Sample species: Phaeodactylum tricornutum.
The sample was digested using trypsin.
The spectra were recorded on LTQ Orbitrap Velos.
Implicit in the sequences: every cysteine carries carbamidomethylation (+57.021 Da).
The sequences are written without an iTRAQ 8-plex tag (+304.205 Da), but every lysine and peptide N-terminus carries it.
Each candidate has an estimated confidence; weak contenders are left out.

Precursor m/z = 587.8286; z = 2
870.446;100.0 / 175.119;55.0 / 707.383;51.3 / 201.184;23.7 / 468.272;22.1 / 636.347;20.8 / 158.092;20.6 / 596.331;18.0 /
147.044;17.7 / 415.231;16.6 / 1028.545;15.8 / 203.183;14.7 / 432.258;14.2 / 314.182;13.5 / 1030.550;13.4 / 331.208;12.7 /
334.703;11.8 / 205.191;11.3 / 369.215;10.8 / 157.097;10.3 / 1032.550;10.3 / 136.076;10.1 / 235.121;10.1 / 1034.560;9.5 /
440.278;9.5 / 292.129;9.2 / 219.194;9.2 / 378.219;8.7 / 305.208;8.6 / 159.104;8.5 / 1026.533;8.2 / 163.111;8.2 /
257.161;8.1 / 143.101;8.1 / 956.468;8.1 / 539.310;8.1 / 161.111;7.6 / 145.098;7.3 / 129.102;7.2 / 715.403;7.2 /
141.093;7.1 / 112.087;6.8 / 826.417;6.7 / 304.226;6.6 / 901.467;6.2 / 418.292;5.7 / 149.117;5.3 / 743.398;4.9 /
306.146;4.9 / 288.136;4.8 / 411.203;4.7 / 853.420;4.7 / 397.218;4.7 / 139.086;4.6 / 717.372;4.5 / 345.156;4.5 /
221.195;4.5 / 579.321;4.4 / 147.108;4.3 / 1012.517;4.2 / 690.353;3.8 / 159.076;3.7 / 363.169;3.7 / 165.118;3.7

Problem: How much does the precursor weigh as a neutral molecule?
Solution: It comes to 1173.643 Da, via (m/z − 1.00728) × 2.

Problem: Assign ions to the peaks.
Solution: 112.087 imm. R-NH3; 136.076 imm. Y; 158.092 y1-NH3; 175.119 y1; 257.161 y2-NH3; 314.182 y3-NH3; 331.208 y3; 415.231 y4-NH3; 432.258 y4; 440.278 a1; 468.272 b1; 539.310 b2; 579.321 y5; 596.331 b3; 636.347 y6; 690.353 y7-NH3; 707.383 y7; 715.403 a4; 743.398 b4; 901.467 b6

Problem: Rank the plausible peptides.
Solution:
#1 YAGFTGVR (prob. 99%)